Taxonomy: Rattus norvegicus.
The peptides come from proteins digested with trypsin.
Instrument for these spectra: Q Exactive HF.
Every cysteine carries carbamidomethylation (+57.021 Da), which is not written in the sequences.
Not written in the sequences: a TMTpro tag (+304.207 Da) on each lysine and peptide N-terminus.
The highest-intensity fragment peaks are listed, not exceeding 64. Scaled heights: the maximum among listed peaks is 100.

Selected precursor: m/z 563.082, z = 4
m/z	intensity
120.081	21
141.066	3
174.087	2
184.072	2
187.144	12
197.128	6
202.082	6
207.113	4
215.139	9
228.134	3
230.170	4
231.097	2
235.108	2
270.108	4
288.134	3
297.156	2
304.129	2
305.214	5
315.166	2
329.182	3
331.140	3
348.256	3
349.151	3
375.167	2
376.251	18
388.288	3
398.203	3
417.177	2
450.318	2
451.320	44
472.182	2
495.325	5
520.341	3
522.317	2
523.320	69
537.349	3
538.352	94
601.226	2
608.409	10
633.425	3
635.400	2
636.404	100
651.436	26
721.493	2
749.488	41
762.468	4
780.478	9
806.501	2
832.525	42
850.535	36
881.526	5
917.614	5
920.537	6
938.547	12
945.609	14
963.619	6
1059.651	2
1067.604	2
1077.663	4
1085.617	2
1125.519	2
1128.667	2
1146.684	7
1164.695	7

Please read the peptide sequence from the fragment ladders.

The neutral mass is 2248.299 Da for the 4+ precursor at m/z 563.082.

Series: y; read from: C-terminus; start: water plus a proton (19.018):
y1 451.320: +432.302 = K(+304.21)
y2 538.352: +87.032 = S
y3 651.436: +113.084 = L/I
y4 780.478: +129.042 = E
y5 881.526: +101.048 = T
y6 938.547: +57.021 = G
y7 1085.617: +147.070 = F
End of the y ladder to MH+: 1163.69 = unidentified residues

Take a proton (1.007) as the start and read the b series from the N-terminus:
b1 376.251: +375.244 = A with the terminal +304.21
b2 523.320: +147.069 = F
b3 636.404: +113.084 = L/I
b4 749.488: +113.084 = L/I
b5 850.535: +101.047 = T
b6 963.619: +113.084 = L/I
b7 1077.663: +114.044 = N
b8 1164.695: +87.032 = S

Calculated mass 2248.296 Da; matched peptide AFIITINSFGTELSK. Note that the steps do not separate L from I.

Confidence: 99%
Peak identities: 120.081 (Imm-F), 174.087 (NS-CO internal), 184.072 (NS-H2O internal), 187.144 (IT-CO internal), 197.128 (IT-H2O internal), 202.082 (NS internal), 207.113 (SF-CO internal), 215.139 (IT internal), 228.134 (IN internal), 231.097 (TE internal), 235.108 (SF internal), 297.156 (INS-H2O internal), 305.214 (intact tag), 315.166 (INS internal), 329.182 (TIN internal), 331.140 (NSF-H2O internal), 348.256 (a1+), 349.151 (NSF internal), 376.251 (b1+), 451.320 (y1+), 495.325 (a2+), 520.341 (y2-H2O+), 523.320 (b2+), 538.352 (y2+), 608.409 (a3+), 633.425 (y3-H2O+), 636.404 (b3+), 651.436 (y3+), 721.493 (a4+), 749.488 (b4+), 762.468 (y4-H2O+), 780.478 (y4+), 832.525 (b5-H2O+), 850.535 (b5+), 881.526 (y5+), 920.537 (y6-H2O+), 938.547 (y6+), 945.609 (b6-H2O+), 963.619 (b6+), 1059.651 (b7-H2O+), 1067.604 (y7-H2O+), 1077.663 (b7+), 1085.617 (y7+), 1146.684 (b8-H2O+), 1164.695 (b8+)